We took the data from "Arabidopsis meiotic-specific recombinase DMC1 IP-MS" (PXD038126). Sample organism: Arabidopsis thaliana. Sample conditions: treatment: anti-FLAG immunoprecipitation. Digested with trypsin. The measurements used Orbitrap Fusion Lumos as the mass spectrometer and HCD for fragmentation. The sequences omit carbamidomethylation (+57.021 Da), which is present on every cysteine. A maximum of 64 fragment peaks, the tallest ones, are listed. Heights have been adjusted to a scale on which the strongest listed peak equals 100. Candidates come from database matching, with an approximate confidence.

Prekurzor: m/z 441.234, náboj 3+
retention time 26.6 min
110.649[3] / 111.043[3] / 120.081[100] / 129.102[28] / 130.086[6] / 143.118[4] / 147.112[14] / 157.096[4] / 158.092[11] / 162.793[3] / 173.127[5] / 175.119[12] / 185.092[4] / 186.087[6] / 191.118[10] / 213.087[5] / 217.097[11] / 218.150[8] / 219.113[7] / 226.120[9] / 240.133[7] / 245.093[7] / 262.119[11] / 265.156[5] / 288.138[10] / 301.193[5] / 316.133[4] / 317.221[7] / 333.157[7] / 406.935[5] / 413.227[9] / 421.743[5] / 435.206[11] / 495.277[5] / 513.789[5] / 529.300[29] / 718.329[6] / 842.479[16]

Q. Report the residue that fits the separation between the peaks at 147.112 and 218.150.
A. Between the peaks lies a gap of 71.038, matching alanine (A), for which the residue mass is 71.037.

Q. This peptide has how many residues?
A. 12 residues.

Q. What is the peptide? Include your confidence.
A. FNAFANKPDVAK (confidence 99%)

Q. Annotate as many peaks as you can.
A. immonium F 120.081, y5 529.300, y1-18 129.102, y8 842.479, y1 147.112, b2 262.119, internal-NA-28 158.092, internal-AF-28 191.118, y8-17^2 413.227, y2 218.150, b2-17 245.093, b3 333.157, y3 317.221, internal-AF 219.113, internal-NA 186.087, y1-17 130.086, internal-PD 213.087, y5^2 265.156, y9^2 495.277, y8^2 421.743, b3-17 316.133, internal-PD-28 185.092